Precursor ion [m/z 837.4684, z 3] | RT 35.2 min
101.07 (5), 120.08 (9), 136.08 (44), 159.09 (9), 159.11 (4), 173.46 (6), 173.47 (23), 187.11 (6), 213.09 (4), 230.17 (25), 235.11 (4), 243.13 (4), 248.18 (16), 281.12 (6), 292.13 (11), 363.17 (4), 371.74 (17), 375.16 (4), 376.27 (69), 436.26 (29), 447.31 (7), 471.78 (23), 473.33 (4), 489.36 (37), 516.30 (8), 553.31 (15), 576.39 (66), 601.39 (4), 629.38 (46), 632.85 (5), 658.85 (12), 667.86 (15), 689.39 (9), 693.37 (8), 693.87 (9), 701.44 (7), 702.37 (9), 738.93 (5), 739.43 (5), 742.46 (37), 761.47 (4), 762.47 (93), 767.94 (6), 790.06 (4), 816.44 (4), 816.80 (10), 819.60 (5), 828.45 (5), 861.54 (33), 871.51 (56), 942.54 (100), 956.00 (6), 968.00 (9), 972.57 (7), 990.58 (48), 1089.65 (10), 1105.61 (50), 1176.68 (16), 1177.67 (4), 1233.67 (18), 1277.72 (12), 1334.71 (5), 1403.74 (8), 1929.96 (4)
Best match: (tmt)-TGAGLIEAYQTSVEVWSLK(tmt) [99%]
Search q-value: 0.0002 | Protein's organism: Chaetomium thermophilum
Labelled peaks:
- 942.54: b8
- 762.47: y4
- 376.27: y1
- 576.39: y3
- 871.51: b7
- 1105.61: b9
- 990.58: y6
- 629.38: b5
- 136.08: Y immonium
- 489.36: y2
- 742.46: b6
- 861.54: y5
- 230.17: whole tag
- 1233.67: b10
- 1176.68: y8
- 1277.72: y9
- 292.13: internal YQ
- 1089.65: y7
- 159.09: W immonium
- 516.30: b4
- 1403.74: b12-H2O
- 972.57: y6-H2O
- 187.11: internal SV
- 101.07: Q immonium
- 1334.71: b11
- 235.11: internal AY
- 243.13: internal IE
- 363.17: internal AYQ
- 159.11: internal SV-CO

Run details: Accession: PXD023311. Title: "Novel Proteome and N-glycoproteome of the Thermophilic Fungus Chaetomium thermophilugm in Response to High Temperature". Source organism: Thermochaetoides thermophila. Sample conditions: strain: CGMCC 3.17990; material: mycelium; medium: CCM medium; time: 3 days growth; temperature: 30, 50 and 55 °C mixed in one TMT set; fraction: 14. The digesting enzyme was trypsin. Setup: Q Exactive Plus, HCD.